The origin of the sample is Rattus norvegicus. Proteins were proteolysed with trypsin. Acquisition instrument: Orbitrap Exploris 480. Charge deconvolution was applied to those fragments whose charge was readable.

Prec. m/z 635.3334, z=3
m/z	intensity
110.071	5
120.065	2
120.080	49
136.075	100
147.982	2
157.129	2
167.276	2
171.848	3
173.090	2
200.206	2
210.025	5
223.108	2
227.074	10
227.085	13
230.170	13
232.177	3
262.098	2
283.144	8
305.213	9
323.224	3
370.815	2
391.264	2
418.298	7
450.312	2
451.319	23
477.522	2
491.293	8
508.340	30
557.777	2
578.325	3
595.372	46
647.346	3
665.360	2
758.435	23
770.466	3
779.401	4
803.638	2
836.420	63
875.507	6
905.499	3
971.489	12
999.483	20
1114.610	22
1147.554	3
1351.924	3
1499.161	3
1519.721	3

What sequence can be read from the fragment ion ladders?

Taking the precursor at m/z 635.3334 with its charge of 3+, we get a neutral mass of 1902.978 Da.

In the y series, reading runs from the C-terminus and begins at water plus a proton (19.018):
y1 451.319: +432.301 = K(+304.21)
y2 508.340: +57.021 = G
y3 595.372: +87.032 = S
y4 758.435: +163.063 = Y
y5 905.499: +147.064 = F
Going from the last y ion to the whole peptide (MH+): 998.49 = a gap (residues unknown)

The b-ion series, read from the N-terminus, with a start of 1.007 (one proton):
b1 491.293: +490.286 = W with the terminal +304.21
b2 578.325: +87.032 = S
b3 665.360: +87.035 = S
b4 779.401: +114.041 = N
b5 836.420: +57.019 = G
b6 999.483: +163.063 = Y

[TMTpro]-WSSNGYFYSGK[TMTpro] matches; calculated mass 1902.976 Da.

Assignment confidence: high, 99%
Identified fragments: 451.319 [y1 +K[TMTpro]], 508.340 [y2 +G], 595.372 [y3 +S], 758.435 [y4 +Y], 905.499 [y5 +F], 491.293 [b1 +[TMTpro]-W], 578.325 [b2 +S], 665.360 [b3 +S], 779.401 [b4 +N], 836.420 [b5 +G], 999.483 [b6 +Y], 647.346 [b3-H2O], 971.489 [a6], 120.080 [imm F], 136.075 [imm Y], 305.213 [whole tag]